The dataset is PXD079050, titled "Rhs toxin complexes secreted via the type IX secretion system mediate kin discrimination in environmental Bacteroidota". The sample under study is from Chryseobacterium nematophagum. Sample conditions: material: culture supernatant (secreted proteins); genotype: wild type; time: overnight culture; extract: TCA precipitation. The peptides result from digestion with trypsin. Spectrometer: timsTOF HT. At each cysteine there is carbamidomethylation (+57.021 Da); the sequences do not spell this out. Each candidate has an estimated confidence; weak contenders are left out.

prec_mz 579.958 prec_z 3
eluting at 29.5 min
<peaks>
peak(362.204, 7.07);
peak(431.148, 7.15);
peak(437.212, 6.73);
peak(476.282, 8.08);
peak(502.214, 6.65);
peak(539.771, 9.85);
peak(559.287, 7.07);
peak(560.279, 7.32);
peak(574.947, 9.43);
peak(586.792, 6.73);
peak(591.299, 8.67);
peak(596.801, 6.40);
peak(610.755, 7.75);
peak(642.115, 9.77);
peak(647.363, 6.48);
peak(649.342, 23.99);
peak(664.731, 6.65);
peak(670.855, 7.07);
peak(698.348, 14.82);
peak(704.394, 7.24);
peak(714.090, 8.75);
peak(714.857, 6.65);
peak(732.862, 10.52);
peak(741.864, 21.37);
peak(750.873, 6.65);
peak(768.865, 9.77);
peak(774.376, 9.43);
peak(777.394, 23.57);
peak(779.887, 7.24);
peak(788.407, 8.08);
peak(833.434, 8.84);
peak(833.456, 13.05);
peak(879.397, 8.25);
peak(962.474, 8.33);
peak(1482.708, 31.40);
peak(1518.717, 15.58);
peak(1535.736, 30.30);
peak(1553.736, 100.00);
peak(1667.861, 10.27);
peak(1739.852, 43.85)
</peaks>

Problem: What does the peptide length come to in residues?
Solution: 16 residues.

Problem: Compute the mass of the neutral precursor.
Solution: 1736.852 Da, obtained as 3 × (m/z − 1.00728).

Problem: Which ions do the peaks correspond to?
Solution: 476.282 y4, 591.299 y5 +D, 704.394 y6 +L, 833.434 y7 +E, 962.474 y8 +E, 698.348 y12^2, 1482.708 y13 +S, 741.864 y13^2, 1553.736 y14 +A, 732.862 y13-18^2, 1535.736 y14-18, 768.865 y14-17^2

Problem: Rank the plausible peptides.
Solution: ALASGFTQEELDSNKK, 99%